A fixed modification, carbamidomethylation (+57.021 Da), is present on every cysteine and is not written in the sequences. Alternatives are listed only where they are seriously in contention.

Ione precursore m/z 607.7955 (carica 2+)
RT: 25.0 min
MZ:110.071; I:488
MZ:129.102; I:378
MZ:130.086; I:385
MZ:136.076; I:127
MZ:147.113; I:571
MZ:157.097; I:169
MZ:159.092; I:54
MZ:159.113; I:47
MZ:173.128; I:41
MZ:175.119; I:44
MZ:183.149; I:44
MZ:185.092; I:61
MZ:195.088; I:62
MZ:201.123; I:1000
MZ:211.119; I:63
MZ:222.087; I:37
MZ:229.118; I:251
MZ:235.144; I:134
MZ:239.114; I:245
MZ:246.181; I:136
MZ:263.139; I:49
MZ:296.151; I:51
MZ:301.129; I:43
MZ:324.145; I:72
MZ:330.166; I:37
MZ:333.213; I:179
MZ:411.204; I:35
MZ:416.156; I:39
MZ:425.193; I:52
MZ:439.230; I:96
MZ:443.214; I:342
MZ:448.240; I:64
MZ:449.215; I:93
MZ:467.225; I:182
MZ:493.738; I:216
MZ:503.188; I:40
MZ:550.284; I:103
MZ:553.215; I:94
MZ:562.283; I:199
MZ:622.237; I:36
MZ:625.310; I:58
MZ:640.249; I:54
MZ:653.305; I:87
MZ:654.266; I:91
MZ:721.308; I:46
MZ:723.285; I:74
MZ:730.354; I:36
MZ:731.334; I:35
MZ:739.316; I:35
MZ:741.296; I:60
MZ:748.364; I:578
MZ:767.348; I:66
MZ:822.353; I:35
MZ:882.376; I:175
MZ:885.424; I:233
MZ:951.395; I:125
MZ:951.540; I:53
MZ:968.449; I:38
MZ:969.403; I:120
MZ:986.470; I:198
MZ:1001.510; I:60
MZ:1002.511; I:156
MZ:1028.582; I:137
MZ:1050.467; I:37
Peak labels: y1 +K 147.113 | y2 +V 246.181 | y3 +S 333.213 | y4 +D 448.240 | y5 +N 562.283 | y6 +W 748.364 | y7 +H 885.424 | y7^2 443.214 | y8 +T 986.470 | y8^2 493.738 | y9^2 +I 550.284 | b2 +DI 229.118 | b3 +T 330.166 | b4 +H 467.225 | b5 +W 653.305 | b6 +N 767.348 | b7 +D 882.376 | b8 +S 969.403 | y1-H2O 129.102 | y1-NH3 130.086 | y6-H2O 730.354 | y6-NH3 731.334 | b4-H2O 449.215 | b8-H2O 951.395 | b9-H2O 1050.467 | a2 201.123 | a4 439.230 | a5 625.310 | internal-TH-CO 211.119 | internal-TH 239.114 | internal-HW-CO 296.151 | internal-WN 301.129 | internal-HW 324.145 | internal-WND 416.156 | internal-THW 425.193 | internal-WNDS 503.188 | internal-HWND 553.215 | imm. H 110.071 | imm. W 159.092
Possible identities: {"DITHWNDSVK": "confident"}
Mods: none
Chemical formula: C53H79N15O18
Matched intensity: 81%
Organism: Homo sapiens

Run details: This one is from Homo sapiens. Sample conditions: clinical group: histologically normal; time: adult; material: lung; extract: basic reversed-phase peptide fractionation; method: basic reversed-phase fractionation, LTQ Orbitrap Velos; fraction: 16. The method of fragmentation was HCD.